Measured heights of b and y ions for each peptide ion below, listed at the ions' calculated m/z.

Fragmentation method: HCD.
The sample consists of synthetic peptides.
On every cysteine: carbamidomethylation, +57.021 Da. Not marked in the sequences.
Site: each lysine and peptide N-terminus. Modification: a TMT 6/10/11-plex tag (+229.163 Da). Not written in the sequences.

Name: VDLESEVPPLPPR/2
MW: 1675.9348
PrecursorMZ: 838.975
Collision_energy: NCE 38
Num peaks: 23
175.119 20 y1
272.172 9 y2
329.239 37 b1
369.224 55 y3
444.266 100 b2
482.309 3 y4
557.350 19 b3
579.361 8 y5
676.414 75 y6
686.392 32 b4
773.424 17 b5
775.482 34 y7
902.467 83 b6
904.525 5 y8
991.557 26 y9
1001.535 67 b7
1098.588 5 b8
1120.600 12 y10
1195.641 1 b9
1233.684 31 y11
1308.725 5 b10
1348.711 24 y12
1502.830 3 b12

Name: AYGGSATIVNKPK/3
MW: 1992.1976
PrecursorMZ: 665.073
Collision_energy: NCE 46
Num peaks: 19
301.207 49 b1
376.276 29 y1
415.797 3 y3(2+)
464.271 18 b2
472.818 3 y4(2+)
473.328 100 y2
521.292 13 b3
578.314 18 b4
578.895 1 y6(2+)
665.346 36 b5
736.383 32 b6
830.586 4 y3
837.430 38 b7
944.629 6 y4
950.514 11 b8
1043.698 5 y5
1049.583 6 b9
1156.782 1 y6
1163.626 5 b10

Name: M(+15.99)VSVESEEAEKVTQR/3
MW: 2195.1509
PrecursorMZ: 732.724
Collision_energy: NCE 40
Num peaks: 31
175.119 100 y1
303.178 16 y2
377.206 22 b1
404.225 28 y3
430.779 45 y5(2+)
476.274 7 b2
495.301 9 y6(2+)
503.294 23 y4
530.819 54 y7(2+)
563.306 13 b3
595.341 39 y8(2+)
659.862 14 y9(2+)
662.374 14 b4
703.378 52 y10(2+)
767.899 21 y11(2+)
791.417 13 b5
817.433 31 y12(2+)
847.440 5 b11(2+)
860.949 41 y13(2+)
878.449 6 b6
910.484 40 y14(2+)
1007.492 6 b7
1011.527 4 b14(2+)
1060.631 29 y7
1136.534 3 b8
1189.674 21 y8
1318.716 13 y9
1405.748 27 y10
1534.791 21 y11
1633.859 5 y12
1720.891 8 y13

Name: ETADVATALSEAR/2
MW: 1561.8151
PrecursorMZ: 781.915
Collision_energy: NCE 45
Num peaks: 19
175.119 77 y1
246.156 84 y2
359.213 46 b1
374.203 1 y7(2+)
375.199 6 y3
460.260 21 b2
462.231 7 y4
531.298 13 b3
575.315 7 y5
646.325 100 b4
745.393 28 b5
747.400 12 y7
816.430 17 b6
818.437 10 y8
917.505 17 y9
988.515 3 b8
1032.532 1 y10
1317.674 1 b11
1388.711 2 b12

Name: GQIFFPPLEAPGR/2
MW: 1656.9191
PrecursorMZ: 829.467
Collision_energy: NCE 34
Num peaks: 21
175.119 10 y1
287.192 15 b1
329.193 23 y3
400.230 66 y4
415.250 49 b2
418.735 2 y8(2+)
528.334 42 b3
642.357 1 y6
675.403 66 b4
739.410 9 y7
822.471 100 b5
836.462 83 y8
919.524 3 b6
983.531 20 y9
1129.661 3 b8
1130.599 23 y10
1243.683 8 y11
1258.703 9 b9
1329.740 5 b10
1371.742 2 y12
1483.815 1 b12